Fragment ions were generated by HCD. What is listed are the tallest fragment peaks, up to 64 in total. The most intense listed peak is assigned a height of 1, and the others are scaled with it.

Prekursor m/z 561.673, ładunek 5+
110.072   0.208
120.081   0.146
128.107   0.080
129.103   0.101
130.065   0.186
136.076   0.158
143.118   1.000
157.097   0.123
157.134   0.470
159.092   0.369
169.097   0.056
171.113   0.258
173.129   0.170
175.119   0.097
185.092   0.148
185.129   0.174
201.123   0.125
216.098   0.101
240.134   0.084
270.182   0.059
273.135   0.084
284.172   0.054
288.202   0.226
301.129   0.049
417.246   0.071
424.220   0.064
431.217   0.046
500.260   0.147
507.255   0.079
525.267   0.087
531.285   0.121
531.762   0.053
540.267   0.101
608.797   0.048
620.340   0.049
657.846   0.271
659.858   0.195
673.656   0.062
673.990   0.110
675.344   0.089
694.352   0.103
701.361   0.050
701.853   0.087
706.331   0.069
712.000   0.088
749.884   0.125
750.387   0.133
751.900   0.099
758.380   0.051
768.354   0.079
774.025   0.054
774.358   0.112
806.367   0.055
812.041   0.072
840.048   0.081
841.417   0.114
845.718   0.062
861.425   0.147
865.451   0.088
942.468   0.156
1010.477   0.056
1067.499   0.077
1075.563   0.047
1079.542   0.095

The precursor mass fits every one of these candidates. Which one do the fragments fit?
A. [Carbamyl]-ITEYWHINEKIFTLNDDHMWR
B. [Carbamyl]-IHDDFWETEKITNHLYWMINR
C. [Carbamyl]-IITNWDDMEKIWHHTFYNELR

(C)
Ion types: b and y; matched: 2 for A, 2 for B and 18 for C.

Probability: 99%
Peak labels:
| m/z | ion |
|---|---|
| 110.072 | immonium H |
| 120.081 | immonium F |
| 129.103 | a1 |
| 136.076 | immonium Y |
| 157.097 | b1 |
| 159.092 | immonium W |
| 175.119 | y1 |
| 270.182 | b2 |
| 288.202 | y2 |
| 417.246 | y3 |
| 531.285 | y4 |
| 540.267 | y8^2 |
| 608.797 | y9^2 |
| 673.656 | y15^3 |
| 673.990 | y15^3 M+1 |
| 694.352 | y5 |
| 712.000 | y16^3 |
| 758.380 | y11^2 |
| 774.025 | y17^3 |
| 774.358 | y17^3 M+1 |
| 812.041 | y18^3 |
| 841.417 | y6 |
| 845.718 | y19^3 |
| 942.468 | y7 |
| 1067.499 | y16^2 |